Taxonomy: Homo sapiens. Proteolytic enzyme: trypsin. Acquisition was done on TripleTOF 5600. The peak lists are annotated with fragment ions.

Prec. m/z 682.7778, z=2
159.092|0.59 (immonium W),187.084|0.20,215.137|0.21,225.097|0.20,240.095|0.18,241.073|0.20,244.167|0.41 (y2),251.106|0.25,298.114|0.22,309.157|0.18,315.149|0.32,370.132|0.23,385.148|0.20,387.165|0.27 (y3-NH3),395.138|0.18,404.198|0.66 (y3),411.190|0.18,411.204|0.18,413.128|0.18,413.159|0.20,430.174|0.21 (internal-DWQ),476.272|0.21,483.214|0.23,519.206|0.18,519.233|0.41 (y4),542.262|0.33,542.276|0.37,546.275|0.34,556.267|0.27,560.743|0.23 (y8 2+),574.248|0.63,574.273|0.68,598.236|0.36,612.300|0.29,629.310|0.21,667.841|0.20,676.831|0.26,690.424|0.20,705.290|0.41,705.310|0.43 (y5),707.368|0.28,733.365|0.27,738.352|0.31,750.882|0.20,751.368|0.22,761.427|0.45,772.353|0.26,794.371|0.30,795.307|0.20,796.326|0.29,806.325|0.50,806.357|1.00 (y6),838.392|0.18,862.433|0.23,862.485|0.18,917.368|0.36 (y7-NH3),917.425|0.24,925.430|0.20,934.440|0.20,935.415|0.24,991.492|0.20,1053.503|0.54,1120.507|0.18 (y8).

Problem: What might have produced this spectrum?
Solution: EDWQTWDC(cam)PK
Reliability: near certain
Also possible: none in contention

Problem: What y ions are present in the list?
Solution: y2, y3, y4, y5, y6 and y8.